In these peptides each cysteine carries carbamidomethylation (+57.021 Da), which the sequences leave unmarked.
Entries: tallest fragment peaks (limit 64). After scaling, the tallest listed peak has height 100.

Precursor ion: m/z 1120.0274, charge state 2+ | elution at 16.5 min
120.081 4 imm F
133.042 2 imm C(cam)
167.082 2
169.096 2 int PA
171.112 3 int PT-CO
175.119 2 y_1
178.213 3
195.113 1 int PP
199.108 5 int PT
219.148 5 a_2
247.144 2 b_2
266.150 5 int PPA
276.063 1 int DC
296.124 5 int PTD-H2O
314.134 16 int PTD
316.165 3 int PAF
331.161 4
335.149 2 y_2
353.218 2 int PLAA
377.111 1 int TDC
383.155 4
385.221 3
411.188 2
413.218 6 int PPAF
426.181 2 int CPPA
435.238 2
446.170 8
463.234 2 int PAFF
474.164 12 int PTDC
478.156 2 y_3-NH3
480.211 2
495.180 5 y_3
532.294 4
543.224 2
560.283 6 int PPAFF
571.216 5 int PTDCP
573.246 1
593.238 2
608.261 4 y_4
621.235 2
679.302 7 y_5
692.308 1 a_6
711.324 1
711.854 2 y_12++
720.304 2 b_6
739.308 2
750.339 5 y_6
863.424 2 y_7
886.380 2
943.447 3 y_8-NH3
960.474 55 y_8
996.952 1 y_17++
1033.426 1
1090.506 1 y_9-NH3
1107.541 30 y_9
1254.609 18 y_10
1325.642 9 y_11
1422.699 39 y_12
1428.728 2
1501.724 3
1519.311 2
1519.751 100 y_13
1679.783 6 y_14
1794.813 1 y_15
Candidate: FVPTDCPPAFFPLAAICCR [firm]
Elemental formula: C102H151N25O26S3
Monoisotopic mass: 2238.0424 Da
Mass error: -1.0 ppm
Bonds covered: 16 of 18
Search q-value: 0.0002
Precursor neutral mass: 2238.040 Da
Order not fixed by the main ion series: F1-V2, P3-T4

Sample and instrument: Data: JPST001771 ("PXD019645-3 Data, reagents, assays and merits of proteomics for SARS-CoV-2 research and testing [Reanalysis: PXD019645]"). Sample conditions: material: cells. The protein sample was treated with trypsin for digestion. The instrument used was Orbitrap Fusion Lumos.